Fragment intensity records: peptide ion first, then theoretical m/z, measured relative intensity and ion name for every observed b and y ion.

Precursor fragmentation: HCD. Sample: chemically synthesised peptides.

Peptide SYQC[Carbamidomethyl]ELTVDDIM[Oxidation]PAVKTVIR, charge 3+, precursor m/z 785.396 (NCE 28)
(175.119 11%) <y1>
(251.103 22%) <b2>
(379.161 22%) <b3>
(442.290 13%) <y8++>
(488.319 9%) <y4>
(515.807 17%) <y9++>
(539.192 8%) <b4>
(572.350 15%) <y10++>
(616.414 13%) <y5>
(629.863 11%) <y11++>
(668.234 7%) <b5>
(687.376 45%) <y12++>
(736.911 49%) <y13++>
(787.435 100%) <y14++>
(843.977 57%) <y15++>
(883.572 53%) <y8>
(908.498 38%) <y16++>
(988.513 71%) <y17++>
(1030.608 13%) <y9>
(1052.542 16%) <y18++>
(1258.719 6%) <y11>
(1373.746 6%) <y12>

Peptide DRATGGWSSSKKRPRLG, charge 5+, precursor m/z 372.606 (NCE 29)
(222.614 3%) <b4++>
(272.135 19%) <b2>
(279.635 1%) <b6++>
(299.693 1%) <y5++>
(314.538 1%) <y8+++>
(343.172 17%) <b3>
(343.549 3%) <y9+++>
(363.740 3%) <y6++>
(372.560 24%) <y10+++>
(372.675 1%) <b7++>
(427.788 3%) <y7++>
(434.586 8%) <y11+++>
(442.277 2%) <y4>
(444.220 4%) <b4>
(453.593 12%) <y12+++>
(471.304 15%) <y8++>
(472.600 19%) <y13+++>
(501.242 3%) <b5>
(514.820 31%) <y9++>
(558.336 100%) <y10++>
(651.375 9%) <y11++>
(679.886 3%) <y12++>
(708.397 2%) <y13++>

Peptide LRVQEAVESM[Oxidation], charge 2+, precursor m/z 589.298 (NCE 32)
(166.053 91%) <y1>
(253.085 100%) <y2>
(270.192 5%) <b2>
(313.685 3%) <b5++>
(349.203 6%) <b6++>
(369.261 3%) <b3>
(382.128 7%) <y3>
(398.737 2%) <b7++>
(463.259 1%) <b8++>
(481.196 3%) <y4>
(497.319 9%) <b4>
(506.775 1%) <b9++>
(552.233 1%) <y5>
(626.362 25%) <b5>
(681.276 1%) <y6>
(697.399 49%) <b6>
(796.468 72%) <b7>
(925.510 92%) <b8>
(1012.542 20%) <b9>

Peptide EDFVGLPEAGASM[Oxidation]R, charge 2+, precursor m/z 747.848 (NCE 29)
(175.119 1%) <y1>
(245.077 21%) <b2>
(322.154 1%) <y2>
(392.145 24%) <b3>
(409.186 2%) <y3>
(417.692 10%) <y8++>
(474.234 1%) <y9++>
(480.223 1%) <y4>
(491.214 3%) <b4>
(537.245 5%) <y5>
(548.235 9%) <b5>
(552.279 1%) <y11++>
(608.282 7%) <y6>
(625.814 1%) <y12++>
(661.319 7%) <b6>
(737.325 2%) <y7>
(758.372 1%) <b7>
(834.377 100%) <y8>
(947.461 5%) <y9>
(958.452 1%) <b9>
(1004.483 29%) <y10>
(1103.551 5%) <y11>
(1250.620 1%) <y12>